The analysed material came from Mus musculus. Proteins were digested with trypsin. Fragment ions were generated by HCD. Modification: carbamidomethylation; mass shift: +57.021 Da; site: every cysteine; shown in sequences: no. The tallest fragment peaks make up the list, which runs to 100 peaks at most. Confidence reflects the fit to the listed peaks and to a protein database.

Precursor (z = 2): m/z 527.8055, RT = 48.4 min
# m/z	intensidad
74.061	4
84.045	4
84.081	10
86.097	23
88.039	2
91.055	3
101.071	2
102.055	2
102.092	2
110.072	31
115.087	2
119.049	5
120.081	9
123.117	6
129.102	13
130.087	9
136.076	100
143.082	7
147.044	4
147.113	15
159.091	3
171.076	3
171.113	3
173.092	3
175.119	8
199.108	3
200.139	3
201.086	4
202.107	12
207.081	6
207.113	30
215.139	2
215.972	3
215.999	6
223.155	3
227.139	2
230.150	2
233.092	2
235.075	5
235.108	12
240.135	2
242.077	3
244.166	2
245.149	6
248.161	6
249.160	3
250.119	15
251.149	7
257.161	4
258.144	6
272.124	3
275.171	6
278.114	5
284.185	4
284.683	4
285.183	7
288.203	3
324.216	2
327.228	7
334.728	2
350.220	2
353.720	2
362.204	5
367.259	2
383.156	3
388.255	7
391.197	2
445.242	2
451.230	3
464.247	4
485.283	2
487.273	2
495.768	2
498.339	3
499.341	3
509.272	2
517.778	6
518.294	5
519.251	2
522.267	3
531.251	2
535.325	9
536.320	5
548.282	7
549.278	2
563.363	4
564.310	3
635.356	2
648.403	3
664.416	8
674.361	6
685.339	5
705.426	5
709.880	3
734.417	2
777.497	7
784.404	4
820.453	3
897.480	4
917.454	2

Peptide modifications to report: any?
None.

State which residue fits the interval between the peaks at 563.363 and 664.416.
Gap: 101.053 | Match: threonine (T) | Residue mass: 101.048

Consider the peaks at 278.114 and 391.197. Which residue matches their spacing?
Gap: 113.083 | Match: leucine or isoleucine (L/I) | Residue mass: 113.084

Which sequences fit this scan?
NYLTIFRK
Confidence: fairly confident

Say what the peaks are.
mz,ion
74.061,imm(T)
84.081,imm(K-17)
86.097,imm(L/I)
120.081,imm(F)
129.102,y1-18
130.087,y1-17
136.076,imm(Y)
147.113,y1
250.119,a2
278.114,b2
391.197,b3
563.363,y4
664.416,y5
777.497,y6
Likely co-fragmented peptide: M[+15.9949]SDGLFLQK/2 at m/z 527.76, with b2 235.075, y2 275.171, y3 388.255, y4 535.325, y6 705.426, y7 820.453